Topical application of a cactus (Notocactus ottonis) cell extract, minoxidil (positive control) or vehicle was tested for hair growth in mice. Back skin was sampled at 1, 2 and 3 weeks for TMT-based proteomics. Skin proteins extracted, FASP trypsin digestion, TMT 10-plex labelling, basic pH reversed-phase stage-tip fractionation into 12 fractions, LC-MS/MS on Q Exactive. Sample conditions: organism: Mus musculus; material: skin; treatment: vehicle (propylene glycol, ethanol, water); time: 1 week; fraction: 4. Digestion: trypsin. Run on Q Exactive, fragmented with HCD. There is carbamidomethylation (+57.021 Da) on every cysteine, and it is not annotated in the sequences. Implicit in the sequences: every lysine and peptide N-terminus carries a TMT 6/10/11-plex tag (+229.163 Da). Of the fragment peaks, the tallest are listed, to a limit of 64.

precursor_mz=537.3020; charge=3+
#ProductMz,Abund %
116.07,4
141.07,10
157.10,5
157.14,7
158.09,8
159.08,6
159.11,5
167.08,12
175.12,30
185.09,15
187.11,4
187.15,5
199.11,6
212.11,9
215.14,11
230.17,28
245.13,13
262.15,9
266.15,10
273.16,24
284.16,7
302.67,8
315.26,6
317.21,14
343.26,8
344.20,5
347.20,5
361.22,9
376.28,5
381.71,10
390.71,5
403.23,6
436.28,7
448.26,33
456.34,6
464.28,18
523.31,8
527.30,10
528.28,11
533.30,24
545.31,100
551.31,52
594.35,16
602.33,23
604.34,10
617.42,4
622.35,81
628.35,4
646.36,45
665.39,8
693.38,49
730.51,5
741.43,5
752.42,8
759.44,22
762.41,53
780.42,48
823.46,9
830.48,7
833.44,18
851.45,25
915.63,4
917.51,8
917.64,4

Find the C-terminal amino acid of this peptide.
R = arginine.

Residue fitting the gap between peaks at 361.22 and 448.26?
The gap equals 87.04 and corresponds to serine (S), which has a residue mass of 87.03.

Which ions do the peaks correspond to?
- 175.12: y1
- 262.15: y2
- 361.22: y3
- 448.26: y4
- 545.31: y5
- 273.16: y5(2+)
- 646.36: y6
- 759.44: y7
- 830.48: y8
- 917.51: y9
- 317.21: b1
- 464.28: b2
- 551.31: b3
- 622.35: b4
- 693.38: b5
- 780.42: b6
- 851.45: b7
- 158.09: y1-17
- 245.13: y2-17
- 344.20: y3-17
- 527.30: y5-18
- 528.28: y5-17
- 628.35: y6-18
- 741.43: y7-18
- 533.30: b3-18
- 604.34: b4-18
- 762.41: b6-18
- 833.44: b7-18
- 436.28: a2
- 523.31: a3
- 594.35: a4
- 665.39: a5
- 752.42: a6
- 823.46: a7
- 141.07: int. SA-18
- 157.10: int. PS-28
- 159.08: int. SA
- 159.11: int. SV-28
- 167.08: int. PS-18
- 185.09: int. PS
- 187.11: int. SV
- 187.15: int. IT-28
- 199.11: int. TP
- 215.14: int. IT
- 266.15: int. PSV-18
- 284.16: int. PSV
- 230.17: intact tag

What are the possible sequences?
SFSAASAITPSVSR - 99%

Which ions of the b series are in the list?
b1, b2, b3, b4, b5, b6 and b7.

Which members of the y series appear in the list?
y1, y2, y3, y4, y5, y6, y7, y8 and y9.

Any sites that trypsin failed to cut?
Zero missed sites.

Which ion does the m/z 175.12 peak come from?
The annotation at m/z 175.12 is y1, which stands for the last residue (R), charge 1+.